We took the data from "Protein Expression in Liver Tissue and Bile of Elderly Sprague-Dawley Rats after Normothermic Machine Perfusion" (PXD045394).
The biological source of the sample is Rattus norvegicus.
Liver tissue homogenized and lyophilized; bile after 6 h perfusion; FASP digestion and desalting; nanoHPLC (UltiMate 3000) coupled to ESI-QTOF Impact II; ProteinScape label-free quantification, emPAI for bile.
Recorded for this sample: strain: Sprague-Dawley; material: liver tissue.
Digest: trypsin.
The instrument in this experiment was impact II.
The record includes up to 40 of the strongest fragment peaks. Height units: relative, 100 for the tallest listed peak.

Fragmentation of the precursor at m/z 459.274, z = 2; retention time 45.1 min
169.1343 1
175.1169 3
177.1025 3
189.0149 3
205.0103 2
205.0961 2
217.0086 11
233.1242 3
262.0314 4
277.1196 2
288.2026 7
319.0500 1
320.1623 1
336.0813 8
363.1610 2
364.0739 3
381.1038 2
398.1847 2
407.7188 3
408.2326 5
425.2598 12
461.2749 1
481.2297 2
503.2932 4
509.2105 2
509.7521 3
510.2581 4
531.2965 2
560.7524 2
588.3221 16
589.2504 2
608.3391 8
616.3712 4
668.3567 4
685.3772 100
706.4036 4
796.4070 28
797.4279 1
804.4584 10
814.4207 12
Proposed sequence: LPVFNTVK
P(correct): 0.70
What each peak is:
  461.2749 y4
  608.3391 y5
  804.4584 y7